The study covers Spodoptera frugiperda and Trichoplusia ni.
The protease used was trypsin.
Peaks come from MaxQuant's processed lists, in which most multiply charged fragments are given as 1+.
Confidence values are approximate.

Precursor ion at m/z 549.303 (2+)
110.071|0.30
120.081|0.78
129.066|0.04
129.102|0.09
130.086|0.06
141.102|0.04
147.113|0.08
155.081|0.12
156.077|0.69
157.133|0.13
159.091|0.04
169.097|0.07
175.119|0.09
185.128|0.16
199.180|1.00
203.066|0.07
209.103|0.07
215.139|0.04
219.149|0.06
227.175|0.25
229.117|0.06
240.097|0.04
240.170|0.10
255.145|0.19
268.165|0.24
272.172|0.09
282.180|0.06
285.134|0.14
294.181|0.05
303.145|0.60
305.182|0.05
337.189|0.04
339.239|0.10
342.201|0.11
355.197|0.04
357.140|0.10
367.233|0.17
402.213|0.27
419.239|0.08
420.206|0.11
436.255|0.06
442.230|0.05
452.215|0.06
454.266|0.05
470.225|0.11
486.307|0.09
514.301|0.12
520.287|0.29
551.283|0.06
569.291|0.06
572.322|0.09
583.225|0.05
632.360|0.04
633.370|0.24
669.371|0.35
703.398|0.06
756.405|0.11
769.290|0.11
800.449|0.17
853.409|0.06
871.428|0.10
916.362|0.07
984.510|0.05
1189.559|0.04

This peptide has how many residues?
10 residues long.

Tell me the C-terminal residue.
Histidine, written H.

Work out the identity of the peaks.
156.077 y1 | 303.145 y2 | 402.213 y3 | 572.322 y5 | 669.371 y6 | 756.405 y7 | 871.428 y8 | 984.510 y9 | 227.175 b2 | 342.201 b3 | 285.134 y2-H2O | 199.180 a2 | 155.081 internal PG | 203.066 internal DS | 229.117 internal LD | 268.165 internal PGI | 355.197 internal SPGI | 357.140 internal DSPG | 367.233 internal PGIV | 514.301 internal PGIVF | 110.071 imm. H | 120.081 imm. F

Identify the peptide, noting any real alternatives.
1. ILDSPGIVFH: 0.99

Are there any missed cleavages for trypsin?
There are none.

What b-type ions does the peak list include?
b2 and b3.

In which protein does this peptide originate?
Guanine nucleotide-binding protein-like 3 homolog (LOC118281266, A0A2H1W0I7, Spodoptera frugiperda), residues 316 to 325.